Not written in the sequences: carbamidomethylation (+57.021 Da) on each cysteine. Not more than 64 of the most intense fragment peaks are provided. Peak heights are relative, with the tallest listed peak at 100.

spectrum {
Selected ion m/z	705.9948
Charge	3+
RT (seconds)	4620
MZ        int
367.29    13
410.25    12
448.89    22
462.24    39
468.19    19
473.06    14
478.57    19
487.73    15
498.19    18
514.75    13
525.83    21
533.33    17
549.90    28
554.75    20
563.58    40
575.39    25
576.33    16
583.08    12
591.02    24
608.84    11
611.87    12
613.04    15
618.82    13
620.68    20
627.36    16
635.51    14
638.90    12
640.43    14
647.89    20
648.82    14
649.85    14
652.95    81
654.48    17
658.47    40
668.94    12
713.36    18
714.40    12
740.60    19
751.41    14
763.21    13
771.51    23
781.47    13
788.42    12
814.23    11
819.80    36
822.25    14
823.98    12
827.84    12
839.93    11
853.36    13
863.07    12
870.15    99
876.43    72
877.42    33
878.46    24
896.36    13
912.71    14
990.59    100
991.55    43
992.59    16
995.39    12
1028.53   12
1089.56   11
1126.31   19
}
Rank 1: [+27.9949]-DDKHEQDMVNGIMLSVEK
Confidence in the match: tentative, 60%
Competing matches: DDK[+27.9949]HEQDMVNGIMLSVEK, doubtful, 20%
The peaks do not settle the modification site.
Labelled peaks under the best match:
448.89: b7++
462.24: y4
563.58: b9++
575.39: y5
620.68: b10++
658.47: y17+++
771.51: b13++
781.47: b6
827.84: b14++
876.43: y8
877.42: y8 13C
896.36: b7
990.59: y9
991.55: y9 13C
1089.56: y10
1126.31: b9

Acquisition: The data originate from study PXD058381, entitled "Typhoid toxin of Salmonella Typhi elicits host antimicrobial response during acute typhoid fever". The material is from Homo sapiens. Recorded for this sample: material: blood plasma, immunodepleted of 14 abundant proteins. Digestion protease: trypsin. Instrument used: LTQ Orbitrap Elite. Fragmentation used: CID. Fragment masses are of low resolution, good to about 0.5 m/z.